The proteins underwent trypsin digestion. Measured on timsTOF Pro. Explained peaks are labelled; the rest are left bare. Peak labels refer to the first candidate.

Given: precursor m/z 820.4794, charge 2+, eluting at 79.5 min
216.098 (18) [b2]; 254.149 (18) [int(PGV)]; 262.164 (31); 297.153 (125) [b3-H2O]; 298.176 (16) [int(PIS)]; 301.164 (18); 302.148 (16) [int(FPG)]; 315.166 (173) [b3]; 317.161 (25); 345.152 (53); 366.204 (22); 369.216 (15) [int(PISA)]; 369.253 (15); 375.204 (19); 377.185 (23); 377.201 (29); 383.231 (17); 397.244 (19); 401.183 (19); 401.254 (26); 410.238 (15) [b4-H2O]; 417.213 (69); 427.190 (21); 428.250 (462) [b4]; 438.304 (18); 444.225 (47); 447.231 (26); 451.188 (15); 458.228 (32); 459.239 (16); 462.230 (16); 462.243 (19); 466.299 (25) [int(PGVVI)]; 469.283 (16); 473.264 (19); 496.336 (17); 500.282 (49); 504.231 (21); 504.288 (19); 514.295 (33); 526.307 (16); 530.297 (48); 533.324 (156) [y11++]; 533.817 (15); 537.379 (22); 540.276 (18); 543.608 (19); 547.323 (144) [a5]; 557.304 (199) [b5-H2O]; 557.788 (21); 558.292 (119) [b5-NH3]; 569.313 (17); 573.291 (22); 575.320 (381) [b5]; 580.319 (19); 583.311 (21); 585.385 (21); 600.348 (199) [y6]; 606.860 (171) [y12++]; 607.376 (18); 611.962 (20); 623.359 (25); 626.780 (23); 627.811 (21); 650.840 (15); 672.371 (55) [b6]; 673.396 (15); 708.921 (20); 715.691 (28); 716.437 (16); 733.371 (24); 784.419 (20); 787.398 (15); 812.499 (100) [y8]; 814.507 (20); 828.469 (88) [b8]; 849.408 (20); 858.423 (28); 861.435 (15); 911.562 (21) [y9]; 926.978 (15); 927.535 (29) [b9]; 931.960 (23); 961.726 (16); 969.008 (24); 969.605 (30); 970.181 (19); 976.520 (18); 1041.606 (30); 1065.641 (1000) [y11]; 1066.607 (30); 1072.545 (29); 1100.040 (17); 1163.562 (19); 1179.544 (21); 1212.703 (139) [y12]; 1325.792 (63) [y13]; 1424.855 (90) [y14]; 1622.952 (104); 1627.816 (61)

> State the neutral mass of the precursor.
(m/z − 1.00728) × 2 = 1638.944 Da.

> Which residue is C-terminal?
Arginine (R).

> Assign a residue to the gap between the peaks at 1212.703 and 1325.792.
gap=113.089; residue=leucine or isoleucine (L/I); residue mass=113.084

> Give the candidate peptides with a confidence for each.
NTVLFPGVVIPISAGR
Confidence in the match: 99%
Alternative assignments: nothing close

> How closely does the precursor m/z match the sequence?
The calculated m/z equals 820.4801; accordingly, the error equals -0.9 ppm.

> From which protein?
Lon protease (lon, A5FG89), residues 51 to 66.

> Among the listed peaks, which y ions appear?
y6, y8, y9, y11, y12, y13 and y14.

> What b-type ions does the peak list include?
b2, b3, b4, b5, b6, b8 and b9.